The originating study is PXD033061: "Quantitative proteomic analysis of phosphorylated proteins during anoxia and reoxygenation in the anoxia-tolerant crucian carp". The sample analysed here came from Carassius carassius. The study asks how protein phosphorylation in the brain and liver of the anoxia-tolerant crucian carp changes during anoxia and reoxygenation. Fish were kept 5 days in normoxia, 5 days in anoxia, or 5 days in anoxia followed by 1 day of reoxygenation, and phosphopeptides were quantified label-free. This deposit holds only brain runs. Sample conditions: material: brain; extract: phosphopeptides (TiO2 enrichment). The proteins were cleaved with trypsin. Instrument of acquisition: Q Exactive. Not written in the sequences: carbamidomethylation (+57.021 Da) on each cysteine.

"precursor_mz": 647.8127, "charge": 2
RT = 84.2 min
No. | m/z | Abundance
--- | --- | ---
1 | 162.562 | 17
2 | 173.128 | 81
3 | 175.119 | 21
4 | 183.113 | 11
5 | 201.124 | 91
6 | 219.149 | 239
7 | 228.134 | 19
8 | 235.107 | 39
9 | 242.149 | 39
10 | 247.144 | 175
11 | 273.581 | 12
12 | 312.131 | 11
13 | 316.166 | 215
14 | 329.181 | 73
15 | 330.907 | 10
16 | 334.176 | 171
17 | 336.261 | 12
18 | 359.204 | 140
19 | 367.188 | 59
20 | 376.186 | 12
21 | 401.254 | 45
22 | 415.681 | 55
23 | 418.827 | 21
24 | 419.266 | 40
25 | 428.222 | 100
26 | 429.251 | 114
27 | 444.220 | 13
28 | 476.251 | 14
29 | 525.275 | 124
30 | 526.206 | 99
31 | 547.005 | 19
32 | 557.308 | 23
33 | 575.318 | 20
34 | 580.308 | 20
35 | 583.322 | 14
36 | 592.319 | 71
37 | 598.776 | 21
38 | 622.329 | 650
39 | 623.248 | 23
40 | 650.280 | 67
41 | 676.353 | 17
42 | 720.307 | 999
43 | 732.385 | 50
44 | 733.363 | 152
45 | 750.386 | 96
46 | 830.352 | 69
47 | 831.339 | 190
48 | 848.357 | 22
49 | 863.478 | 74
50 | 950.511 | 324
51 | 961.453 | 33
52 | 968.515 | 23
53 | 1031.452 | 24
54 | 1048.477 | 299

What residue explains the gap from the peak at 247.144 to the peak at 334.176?
The spacing of 87.032 matches serine (S), whose residue mass is 87.032.

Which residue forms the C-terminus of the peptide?
The residue is arginine (R).

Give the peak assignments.
175.12 = y1+ +R; 359.20 = y3+ +PS; 526.21 = y4+ +S(ph); 623.25 = y5+ +P; 312.13 = y5++; 720.31 = y6+ +P; 848.36 = y7+ +Q; 961.45 = y8+ +I; 1048.48 = y9+ +S; 247.14 = b2+ +VF; 334.18 = b3+ +S; 575.32 = b5+ +IQ; 428.22 = y4-H3PO4+; 525.28 = y5-H3PO4+; 622.33 = y6-H3PO4+; 750.39 = y7-H3PO4+; 830.35 = y7-H2O+; 831.34 = y7-NH3+; 415.68 = y7-H2O++; 863.48 = y8-H3PO4+; 950.51 = y9-H3PO4+; 1031.45 = y9-NH3+; 316.17 = b3-H2O+; 429.25 = b4-H2O+; 557.31 = b5-H2O+; 219.15 = a2+; 173.13 = int SI-CO; 183.11 = int SI-H2O; 201.12 = int SI; 235.11 = int FS; 242.15 = int IQ; 329.18 = int SIQ; 476.25 = int FSIQ

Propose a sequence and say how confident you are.
VFSIQPPS(ph)PSR
Reliability: 0.98
Next best: none close

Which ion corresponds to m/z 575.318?
m/z 575.318 is due to b5+, that is, the first 5 residues (VFSIQ), charge 1+.

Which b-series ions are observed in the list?
b2, b3 and b5.

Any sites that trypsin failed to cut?
Count: 0.

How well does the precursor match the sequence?
theoretical_mz=647.8132; error=-0.8 ppm.